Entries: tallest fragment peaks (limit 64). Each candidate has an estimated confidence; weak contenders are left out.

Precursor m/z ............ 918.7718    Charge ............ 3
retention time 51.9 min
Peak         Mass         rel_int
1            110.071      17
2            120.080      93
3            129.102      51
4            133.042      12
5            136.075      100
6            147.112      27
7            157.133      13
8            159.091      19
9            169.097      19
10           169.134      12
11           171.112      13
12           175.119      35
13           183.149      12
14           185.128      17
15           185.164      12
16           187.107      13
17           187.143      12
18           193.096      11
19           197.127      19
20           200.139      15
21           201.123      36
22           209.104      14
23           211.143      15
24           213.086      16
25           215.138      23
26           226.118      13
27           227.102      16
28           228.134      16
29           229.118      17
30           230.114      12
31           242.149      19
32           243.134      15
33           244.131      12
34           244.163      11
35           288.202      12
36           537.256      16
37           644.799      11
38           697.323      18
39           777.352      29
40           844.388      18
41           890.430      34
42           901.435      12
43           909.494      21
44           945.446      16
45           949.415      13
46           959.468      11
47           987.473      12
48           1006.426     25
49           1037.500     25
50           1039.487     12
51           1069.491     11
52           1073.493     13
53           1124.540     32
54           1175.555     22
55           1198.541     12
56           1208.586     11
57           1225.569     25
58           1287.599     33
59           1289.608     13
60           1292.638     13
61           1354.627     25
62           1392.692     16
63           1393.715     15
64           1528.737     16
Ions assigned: 175.119 y1 | 288.202 y2 | 777.352 y6 | 890.430 y7 | 1037.500 y8 | 1124.540 y9 | 1225.569 y10 | 1354.627 y11 | 697.323 b6 | 844.388 b7 | 945.446 b8 | 1073.493 b9 | 537.256 b9^2 | 1287.599 b11 | 120.080 immonium F
Peptide matches:
#1 ADRQPEFTQVDIETSFLNMDEIR - 99%
Monoisotopic mass: 2753.2967 Da
Precursor error: -1.1 ppm
Intensity explained: 33%

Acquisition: Conditions of this sample: organism: human gut metagenome; material: feces (ex vivo cultured gut microbiota). Proteolysis was carried out with trypsin. Recorded with HCD fragmentation (instrument: Orbitrap Exploris 480).